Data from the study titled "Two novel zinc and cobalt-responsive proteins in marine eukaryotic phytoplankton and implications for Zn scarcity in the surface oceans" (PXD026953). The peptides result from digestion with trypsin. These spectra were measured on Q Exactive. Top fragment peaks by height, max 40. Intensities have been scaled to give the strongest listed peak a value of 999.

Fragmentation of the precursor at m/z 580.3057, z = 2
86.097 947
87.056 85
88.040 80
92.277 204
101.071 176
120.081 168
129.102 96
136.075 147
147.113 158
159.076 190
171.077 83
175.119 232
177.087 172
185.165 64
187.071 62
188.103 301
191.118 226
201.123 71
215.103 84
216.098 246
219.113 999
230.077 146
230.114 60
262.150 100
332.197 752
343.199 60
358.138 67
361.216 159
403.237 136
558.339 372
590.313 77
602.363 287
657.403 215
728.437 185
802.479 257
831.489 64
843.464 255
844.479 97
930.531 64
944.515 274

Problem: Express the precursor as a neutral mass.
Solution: Applying (m/z − 1.00728) × 2 yields 1158.597 Da.

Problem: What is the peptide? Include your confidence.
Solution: NDQSIQLVSR
Conf.: confident, 99%
Could also be: none close

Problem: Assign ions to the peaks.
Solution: 175.119 y1 +R, 262.150 y2 +S, 361.216 y3 +V, 602.363 y5 +QL, 802.479 y7 +SI, 930.531 y8 +Q, 230.077 b2 +ND, 358.138 b3 +Q, 87.056 a1, 86.097 immonium L/I, 88.040 immonium D, 101.071 immonium Q

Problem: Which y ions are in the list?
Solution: y1, y2, y3, y5, y7 and y8.